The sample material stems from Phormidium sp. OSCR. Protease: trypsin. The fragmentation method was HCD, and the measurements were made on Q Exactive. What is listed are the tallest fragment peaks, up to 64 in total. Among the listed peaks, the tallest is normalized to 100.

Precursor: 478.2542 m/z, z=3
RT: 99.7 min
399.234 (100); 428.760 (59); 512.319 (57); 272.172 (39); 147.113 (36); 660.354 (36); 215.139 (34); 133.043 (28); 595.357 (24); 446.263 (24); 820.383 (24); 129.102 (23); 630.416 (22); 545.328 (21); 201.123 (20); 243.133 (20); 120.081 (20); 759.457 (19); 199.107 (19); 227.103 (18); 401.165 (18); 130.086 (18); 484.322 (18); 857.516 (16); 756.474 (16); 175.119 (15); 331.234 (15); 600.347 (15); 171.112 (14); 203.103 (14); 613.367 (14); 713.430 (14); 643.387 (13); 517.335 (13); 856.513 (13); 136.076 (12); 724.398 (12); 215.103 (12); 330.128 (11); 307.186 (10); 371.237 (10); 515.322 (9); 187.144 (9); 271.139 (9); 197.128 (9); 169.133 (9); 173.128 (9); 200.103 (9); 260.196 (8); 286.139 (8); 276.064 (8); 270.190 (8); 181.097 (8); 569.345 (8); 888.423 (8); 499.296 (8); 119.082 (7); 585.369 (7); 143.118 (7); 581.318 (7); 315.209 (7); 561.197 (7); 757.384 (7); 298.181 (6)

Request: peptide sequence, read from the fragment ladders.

The 3+ precursor ion, m/z 478.2542, has neutral mass 1431.741 Da.

y series, read from the C-terminus, starting from water plus a proton (19.018):
y1 147.113: +128.095 = K
y2 260.196: +113.083 = L/I
y3 331.234: +71.038 = A
y4 446.263: +115.029 = D
y5 545.328: +99.065 = V
y6 660.354: +115.026 = D
y7 820.383: +160.029 = C(+57.02)
Beyond the last y ion, up to the whole peptide (MH+): 612.37 = a stretch of undetermined residues

b-ion ladder, read starting at the N-terminus, from a single proton (1.007):
b2 270.190: +269.183 = a gap that could be L/I + R
b3 399.234: +129.044 = E
b4 512.319: +113.085 = L/I
b5 613.367: +101.048 = T
b7 888.423: +275.056 = a gap that could be C(+57.02) + D

Combined: [269.183]ELTC(cam)DVDALK. These steps give only the mass of each gap. Leu and Ile weigh the same, so both are written L.

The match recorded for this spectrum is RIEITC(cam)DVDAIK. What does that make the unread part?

269.183 Da is RI, whose residues add up to 269.185.
Peptide mass: 1431.739 Da (calculated).

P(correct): 0.99
Peak assignments:
- 399.234: b(3)
- 512.319: b(4)
- 147.113: y(1)
- 660.354: y(6)
- 133.043: imm(C(cam))
- 595.357: b(5)-H2O
- 446.263: y(4)
- 820.383: y(7)
- 129.102: y(1)-H2O
- 545.328: y(5)
- 401.165: internal DVDA
- 130.086: y(1)-NH3
- 484.322: a(4)
- 331.234: y(3)
- 613.367: b(5)
- 330.128: internal DVD
- 307.186: b(5)++
- 371.237: a(3)
- 260.196: y(2)
- 286.139: internal VDA
- 270.190: b(2)
- 888.423: b(7)
- 585.369: a(5)
- 298.181: b(5)-H2O++